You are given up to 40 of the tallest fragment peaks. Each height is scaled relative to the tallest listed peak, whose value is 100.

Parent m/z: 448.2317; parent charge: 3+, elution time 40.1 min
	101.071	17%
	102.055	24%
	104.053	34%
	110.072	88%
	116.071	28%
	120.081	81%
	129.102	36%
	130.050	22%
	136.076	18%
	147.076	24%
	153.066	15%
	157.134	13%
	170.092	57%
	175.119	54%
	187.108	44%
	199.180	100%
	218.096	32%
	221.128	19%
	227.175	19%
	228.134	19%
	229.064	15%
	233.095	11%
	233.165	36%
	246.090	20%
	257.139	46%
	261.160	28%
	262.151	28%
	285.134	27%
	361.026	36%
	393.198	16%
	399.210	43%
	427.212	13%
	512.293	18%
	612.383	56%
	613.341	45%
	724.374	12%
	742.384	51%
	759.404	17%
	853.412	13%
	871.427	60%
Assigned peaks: immonium E = 102.055, immonium M = 104.053, immonium H = 110.072, y_1 = 175.119, a_2 = 199.180, internal-NM-CO = 218.096, b_2 = 227.175, internal-LN = 228.134, internal-NM = 246.090, y_2 = 262.151, y_3 = 399.210, y_7-H2O++ = 427.212, y_4 = 512.293, y_5 = 613.341, y_6-H2O = 724.374, y_6 = 742.384, y_7-H2O = 853.412, y_7 = 871.427
Putative peptide: LLNMEETLHSR, 99%
Modified residues: none
Formula: C56H95N17O19S
Error: +1.6 ppm
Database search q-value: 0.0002
Observed mass: 1341.673 Da

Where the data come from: The sample was sourced from Synechococcus elongatus PCC 7942 = FACHB-805. The study examines how thylakoid membranes and photosynthetic complexes are formed in the cyanobacterium Synechococcus elongatus PCC 7942. Thylakoid biogenesis was modulated by light: cultures were grown 14 days under growth light or high light, then the high-light culture was moved to low light for 5 days. Thylakoid membrane proteomes were compared across these stages by label-free quantification. The sample: strain: PCC 7942; material: isolated thylakoid membranes; genotype: wild type; medium: BG11; treatment: growth light (40 µmol photons m-2 s-1); time: 14 days. Digestion was done with trypsin. Spectra from Q Exactive.